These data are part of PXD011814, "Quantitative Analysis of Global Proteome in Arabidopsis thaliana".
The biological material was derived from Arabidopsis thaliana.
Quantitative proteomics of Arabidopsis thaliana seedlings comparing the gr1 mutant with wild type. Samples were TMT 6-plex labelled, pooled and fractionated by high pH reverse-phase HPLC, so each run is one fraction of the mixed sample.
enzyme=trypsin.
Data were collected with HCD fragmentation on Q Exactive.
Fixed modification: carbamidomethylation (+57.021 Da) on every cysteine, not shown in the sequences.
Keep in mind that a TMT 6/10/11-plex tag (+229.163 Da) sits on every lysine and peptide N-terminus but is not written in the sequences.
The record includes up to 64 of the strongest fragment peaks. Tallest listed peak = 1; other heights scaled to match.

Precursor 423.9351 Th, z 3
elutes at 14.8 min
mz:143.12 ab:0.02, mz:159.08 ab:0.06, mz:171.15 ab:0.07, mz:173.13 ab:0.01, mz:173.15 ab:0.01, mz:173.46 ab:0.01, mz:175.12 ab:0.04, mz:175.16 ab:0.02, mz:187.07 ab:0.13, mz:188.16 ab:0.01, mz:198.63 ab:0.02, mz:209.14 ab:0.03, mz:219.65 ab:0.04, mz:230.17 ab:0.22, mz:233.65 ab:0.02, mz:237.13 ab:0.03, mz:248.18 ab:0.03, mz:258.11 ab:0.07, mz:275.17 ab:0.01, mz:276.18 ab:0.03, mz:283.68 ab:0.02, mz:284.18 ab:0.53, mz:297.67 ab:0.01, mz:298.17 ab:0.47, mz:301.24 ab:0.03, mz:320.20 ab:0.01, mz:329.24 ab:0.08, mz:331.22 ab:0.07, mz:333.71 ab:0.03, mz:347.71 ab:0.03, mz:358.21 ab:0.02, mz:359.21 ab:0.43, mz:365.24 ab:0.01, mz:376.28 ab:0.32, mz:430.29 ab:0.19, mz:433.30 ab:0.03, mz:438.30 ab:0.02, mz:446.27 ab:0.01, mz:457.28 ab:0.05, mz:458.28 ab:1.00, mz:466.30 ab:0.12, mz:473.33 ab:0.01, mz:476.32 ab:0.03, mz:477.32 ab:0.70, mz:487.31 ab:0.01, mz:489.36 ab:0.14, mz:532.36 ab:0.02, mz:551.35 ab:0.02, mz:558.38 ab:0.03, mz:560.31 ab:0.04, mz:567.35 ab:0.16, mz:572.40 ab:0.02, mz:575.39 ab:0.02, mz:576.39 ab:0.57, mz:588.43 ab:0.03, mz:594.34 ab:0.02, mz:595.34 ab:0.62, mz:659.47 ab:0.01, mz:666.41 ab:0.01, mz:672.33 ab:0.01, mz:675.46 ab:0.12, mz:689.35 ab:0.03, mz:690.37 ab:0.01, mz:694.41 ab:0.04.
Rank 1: EVHVVTK, 0.99
Modified residues: only the fixed ones
Molecular formula: C52[13C]8H102N12[15N]2O15
Calculated monoisotopic mass: 1268.7858 Da
Source protein: (thale cress) hypothetical protein (AXX17_At3g48390, A0A384LEC5)
Protein's organism: Arabidopsis thaliana
Measured neutral mass: 1268.783 Da
Order not shown by the fragments: none
Ions assigned: 458.28 -> b2, 477.32 -> y2, 595.34 -> b3, 576.39 -> y3, 298.17 -> b3++, 359.21 -> b1, 376.28 -> y1, 230.17 -> cleaved tag, 430.29 -> a2, 567.35 -> a3, 675.46 -> y4, 331.22 -> a1, 694.41 -> b4, 209.14 -> int VH-CO, 558.38 -> y3-H2O, 347.71 -> b4++, 237.13 -> int VH, 666.41 -> a4